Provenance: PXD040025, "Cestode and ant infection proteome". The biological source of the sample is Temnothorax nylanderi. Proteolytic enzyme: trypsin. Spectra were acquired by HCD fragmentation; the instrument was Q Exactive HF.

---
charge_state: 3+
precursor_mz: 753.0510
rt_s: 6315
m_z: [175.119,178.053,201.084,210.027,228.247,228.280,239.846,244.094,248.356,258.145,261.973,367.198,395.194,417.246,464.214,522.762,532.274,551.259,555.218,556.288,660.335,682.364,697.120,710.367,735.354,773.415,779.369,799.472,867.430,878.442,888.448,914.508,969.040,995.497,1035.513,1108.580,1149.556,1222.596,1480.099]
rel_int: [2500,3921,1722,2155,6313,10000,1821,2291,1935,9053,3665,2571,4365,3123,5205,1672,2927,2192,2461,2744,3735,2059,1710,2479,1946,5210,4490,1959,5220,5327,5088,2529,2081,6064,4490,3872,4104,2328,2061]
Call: [Carbamidomethyl]-DINRPVDQLNFDLQDLER
Probability correct: 30%
Fragment ions: [(175.119, "y1"), (244.094, "int. DQ"), (258.145, "a2"), (417.246, "y3"), (532.274, "y4"), (556.288, "b4"), (660.335, "y5"), (773.415, "y6"), (867.430, "b7"), (888.448, "y7"), (995.497, "b8"), (1035.513, "y8"), (1108.580, "b9"), (1149.556, "y9")]